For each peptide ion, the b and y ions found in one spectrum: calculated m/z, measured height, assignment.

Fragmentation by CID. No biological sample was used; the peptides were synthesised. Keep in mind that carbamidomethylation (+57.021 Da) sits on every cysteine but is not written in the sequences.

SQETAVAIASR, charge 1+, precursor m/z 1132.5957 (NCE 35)
788.462 (I=100) (y8)
687.331 (I=31) (b7)
517.225 (I=14) (b5)
616.294 (I=14) (b6)
800.415 (I=12) (b8)
917.505 (I=6) (y9)
958.484 (I=6) (b10)
871.452 (I=5) (b9)
446.188 (I=3) (b4)
333.188 (I=1) (y3)

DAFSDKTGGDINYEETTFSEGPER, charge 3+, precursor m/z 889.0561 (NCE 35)
821.379 (I=100) (y7)
674.310 (I=94) (y6)
1104.466 (I=80) (b20^2+)
458.236 (I=67) (y4)
922.427 (I=57) (y8)
822.363 (I=56) (b8)
1132.977 (I=56) (b21^2+)
879.384 (I=51) (b9)
996.429 (I=50) (b18^2+)
872.371 (I=44) (b16^2+)
587.278 (I=41) (y5)
1023.474 (I=37) (y9)
1039.945 (I=34) (b19^2+)
692.804 (I=30) (b13^2+)
1107.495 (I=27) (b11)
757.326 (I=25) (b14^2+)
1152.517 (I=20) (y10)
1281.559 (I=19) (y11)
765.341 (I=17) (b7)
1221.538 (I=17) (b12)
401.214 (I=16) (y3)
1166.514 (I=15) (y21^2+)
994.411 (I=14) (b10)
836.378 (I=12) (y14^2+)
1246.025 (I=11) (b23^2+)
611.273 (I=10) (b12^2+)
722.815 (I=10) (y12^2+)
779.836 (I=10) (y13^2+)
1384.602 (I=9) (b13)
536.199 (I=7) (b5)
664.294 (I=7) (b6)
950.913 (I=7) (y17^2+)
1181.503 (I=7) (b22^2+)
1001.437 (I=6) (y18^2+)
512.241 (I=5) (y9^2+)
641.283 (I=5) (y11^2+)
1122.998 (I=5) (y20^2+)
1513.644 (I=5) (b14)
383.174 (I=4) (b7^2+)
461.717 (I=4) (y8^2+)
554.251 (I=4) (b11^2+)
576.762 (I=4) (y10^2+)
1065.485 (I=4) (y19^2+)
1444.623 (I=4) (y12)
440.196 (I=3) (b9^2+)
332.650 (I=2) (b6^2+)
334.140 (I=2) (b3)
337.659 (I=2) (y6^2+)
497.709 (I=2) (b10^2+)
1240.048 (I=2) (y22^2+)
1275.567 (I=2) (y23^2+)
1743.734 (I=2) (b16)
294.143 (I=1) (y5^2+)
304.162 (I=1) (y2)
421.172 (I=1) (b4)
1642.687 (I=1) (b15)

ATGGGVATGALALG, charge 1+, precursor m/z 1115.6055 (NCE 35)
1040.573 (I=100) (b13)
927.489 (I=43) (b12)
856.452 (I=22) (b11)
602.351 (I=6) (y7)
943.521 (I=4) (y12)
615.310 (I=2) (b8)
743.368 (I=2) (b10)
829.478 (I=2) (y10)
443.225 (I=1) (b6)
514.262 (I=1) (b7)
673.388 (I=1) (y8)

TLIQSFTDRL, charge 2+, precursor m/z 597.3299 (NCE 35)
738.378 (I=100) (y6)
866.437 (I=75) (y7)
490.264 (I=70) (y8^2+)
531.783 (I=64) (b9^2+)
651.346 (I=55) (y5)
979.521 (I=45) (y8)
504.278 (I=42) (y4)
215.139 (I=33) (b2)
328.223 (I=22) (b3)
543.314 (I=19) (b5)
456.282 (I=12) (b4)
403.230 (I=11) (y3)
690.382 (I=9) (b6)
433.722 (I=7) (y7^2+)
288.203 (I=6) (y2)
546.806 (I=5) (y9^2+)
791.430 (I=3) (b7)
906.457 (I=3) (b8)
1062.558 (I=3) (b9)
326.177 (I=1) (y5^2+)

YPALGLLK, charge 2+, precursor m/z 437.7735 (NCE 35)
356.242 (I=100) (y7^2+)
614.424 (I=47) (y6)
711.476 (I=29) (y7)
615.350 (I=16) (b6)
261.123 (I=13) (b2)
543.386 (I=12) (y5)
430.302 (I=9) (y4)
147.113 (I=4) (y1)
332.160 (I=4) (b3)
728.434 (I=4) (b7)
260.197 (I=2) (y2)
373.281 (I=1) (y3)
445.245 (I=1) (b4)
502.266 (I=1) (b5)

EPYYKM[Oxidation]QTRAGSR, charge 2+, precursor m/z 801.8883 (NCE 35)
737.367 (I=100) (y12^2+)
688.841 (I=4) (y11^2+)
775.417 (I=3) (y7)
390.210 (I=1) (y4)

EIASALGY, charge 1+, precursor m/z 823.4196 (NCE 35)
585.324 (I=100) (b6)
642.346 (I=71) (b7)
472.240 (I=41) (b5)
510.256 (I=17) (y5)
581.293 (I=17) (y6)
314.171 (I=7) (b3)
423.224 (I=7) (y4)
352.187 (I=6) (y3)
401.203 (I=6) (b4)
694.377 (I=4) (y7)
243.134 (I=2) (b2)

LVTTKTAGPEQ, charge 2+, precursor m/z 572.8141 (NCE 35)
932.468 (I=100) (y9)
466.738 (I=33) (y9^2+)
715.435 (I=33) (b7)
430.193 (I=28) (y4)
998.552 (I=21) (b10)
213.160 (I=19) (b2)
831.421 (I=16) (y8)
730.373 (I=14) (y7)
499.779 (I=12) (b10^2+)
602.278 (I=12) (y6)
772.456 (I=11) (b8)
373.172 (I=10) (y3)
501.230 (I=8) (y5)
543.350 (I=7) (b5)
314.207 (I=5) (b3)
644.398 (I=5) (b6)
516.272 (I=3) (y10^2+)
415.255 (I=2) (b4)
435.258 (I=2) (b9^2+)
869.509 (I=2) (b9)

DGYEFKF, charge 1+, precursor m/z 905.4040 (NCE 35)
790.377 (I=100) (y6)
612.230 (I=63) (b5)
441.250 (I=33) (y3)
465.162 (I=33) (b4)
294.181 (I=17) (y2)
336.119 (I=16) (b3)
740.325 (I=10) (b6)
570.292 (I=9) (y4)
733.356 (I=7) (y5)

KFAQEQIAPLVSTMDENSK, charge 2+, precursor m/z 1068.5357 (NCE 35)
1220.583 (I=100) (y11)
1291.620 (I=62) (y12)
916.489 (I=48) (b8)
911.378 (I=47) (y8)
1004.488 (I=41) (y18^2+)
1225.694 (I=34) (b11)
845.452 (I=23) (b7)
1404.704 (I=17) (y13)
1010.446 (I=15) (y9)
1126.625 (I=12) (b10)
1659.841 (I=9) (b15)
1661.805 (I=9) (y15)
824.345 (I=8) (y7)
1532.762 (I=8) (y14)
1013.541 (I=7) (b9)
1312.726 (I=7) (b12)
563.816 (I=6) (b10^2+)
604.309 (I=6) (b5)
723.298 (I=6) (y6)
732.367 (I=6) (b6)
894.945 (I=6) (b16^2+)
995.483 (I=6) (b18^2+)
477.230 (I=5) (y4)
1413.774 (I=5) (b13)
1788.884 (I=5) (b16)
475.266 (I=4) (b4)
505.727 (I=4) (y9^2+)
592.257 (I=4) (y5)
646.314 (I=4) (y12^2+)
895.435 (I=3) (y16^2+)
1123.530 (I=3) (y10)
1544.814 (I=3) (b14)
1789.864 (I=3) (y16)
507.274 (I=2) (b9^2+)
610.795 (I=2) (y11^2+)
613.351 (I=2) (b11^2+)
656.867 (I=2) (b12^2+)
766.885 (I=2) (y14^2+)
772.911 (I=2) (b14^2+)
951.967 (I=2) (b17^2+)
1860.901 (I=2) (y17)
562.269 (I=1) (y10^2+)
707.390 (I=1) (b13^2+)
830.424 (I=1) (b15^2+)
831.406 (I=1) (y15^2+)
930.954 (I=1) (y17^2+)
1902.927 (I=1) (b17)

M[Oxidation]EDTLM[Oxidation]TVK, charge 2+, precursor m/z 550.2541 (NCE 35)
823.423 (I=100) (y7)
708.396 (I=39) (y6)
494.264 (I=37) (y4)
347.229 (I=29) (y3)
607.348 (I=26) (y5)
277.085 (I=24) (b2)
392.112 (I=18) (b3)
953.395 (I=16) (b8)
493.160 (I=13) (b4)
952.466 (I=13) (y8)
753.279 (I=8) (b6)
246.181 (I=5) (y2)
476.736 (I=5) (y8^2+)
606.244 (I=5) (b5)
854.327 (I=3) (b7)

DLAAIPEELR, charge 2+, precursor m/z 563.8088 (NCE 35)
643.341 (I=100) (y5)
484.277 (I=70) (b5)
371.193 (I=26) (b4)
756.425 (I=25) (y6)
300.155 (I=14) (b3)
827.462 (I=14) (y7)
546.288 (I=12) (y4)
898.499 (I=12) (y8)
229.118 (I=7) (b2)
449.753 (I=4) (y8^2+)
175.119 (I=2) (y1)
288.203 (I=2) (y2)
322.174 (I=2) (y5^2+)
378.716 (I=2) (y6^2+)
506.295 (I=2) (y9^2+)
417.246 (I=1) (y3)
581.329 (I=1) (b6)
710.372 (I=1) (b7)
839.415 (I=1) (b8)
952.499 (I=1) (b9)